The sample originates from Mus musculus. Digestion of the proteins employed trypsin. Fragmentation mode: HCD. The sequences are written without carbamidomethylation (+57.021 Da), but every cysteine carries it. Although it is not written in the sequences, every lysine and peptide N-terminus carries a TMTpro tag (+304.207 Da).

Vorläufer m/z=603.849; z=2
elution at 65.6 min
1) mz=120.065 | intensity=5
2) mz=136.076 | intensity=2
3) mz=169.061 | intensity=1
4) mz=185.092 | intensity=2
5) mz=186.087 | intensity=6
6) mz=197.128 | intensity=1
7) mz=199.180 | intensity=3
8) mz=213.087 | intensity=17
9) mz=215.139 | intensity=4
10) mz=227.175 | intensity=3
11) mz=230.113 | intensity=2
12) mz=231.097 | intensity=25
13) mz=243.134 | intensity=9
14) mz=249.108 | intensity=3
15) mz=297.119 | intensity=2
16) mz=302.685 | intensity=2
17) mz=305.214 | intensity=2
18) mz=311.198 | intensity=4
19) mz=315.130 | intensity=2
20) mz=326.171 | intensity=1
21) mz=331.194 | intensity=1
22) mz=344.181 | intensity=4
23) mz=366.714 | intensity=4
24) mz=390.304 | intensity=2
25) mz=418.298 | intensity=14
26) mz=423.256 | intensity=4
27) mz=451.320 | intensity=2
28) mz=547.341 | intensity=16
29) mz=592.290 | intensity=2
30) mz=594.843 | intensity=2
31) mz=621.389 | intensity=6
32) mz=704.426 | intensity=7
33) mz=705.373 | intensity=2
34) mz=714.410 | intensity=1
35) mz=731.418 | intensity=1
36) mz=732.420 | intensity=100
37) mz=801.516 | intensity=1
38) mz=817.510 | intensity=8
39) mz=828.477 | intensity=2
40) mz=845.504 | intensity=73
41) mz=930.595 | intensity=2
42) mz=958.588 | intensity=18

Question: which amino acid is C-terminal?
T, that is, threonine.

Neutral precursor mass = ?
A neutral mass of 1205.683 Da follows from (m/z − 1.00728) × 2.

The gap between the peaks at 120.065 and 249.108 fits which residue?
A difference of 129.043 is observed; it matches glutamate (E), residue mass 129.043.

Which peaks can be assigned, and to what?
120.065 [y1]; 186.087 [GQ internal]; 199.180 [LL-CO internal]; 215.139 [LE-CO internal]; 227.175 [LL internal]; 231.097 [y2-H2O]; 243.134 [LE internal]; 249.108 [y2]; 297.119 [EGQ-H2O internal]; 305.214 [tag ion]; 315.130 [EGQ internal]; 344.181 [y3-H2O]; 390.304 [a1]; 418.298 [b1]; 547.341 [b2]; 594.843 [p-H2O^2]; 704.426 [a4]; 714.410 [b4-H2O]; 732.420 [b4]; 817.510 [a5]; 828.477 [b5-NH3]; 845.504 [b5]; 930.595 [a6]; 958.588 [b6]

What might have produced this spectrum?
IEGQLLET
Probability correct: 0.99

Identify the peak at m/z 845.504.
Peak m/z 845.504 -> b5: the first 5 residues (IEGQL), charge 1+.

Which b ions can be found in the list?
b1, b2, b4, b5 and b6.

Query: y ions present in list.
y1 and y2.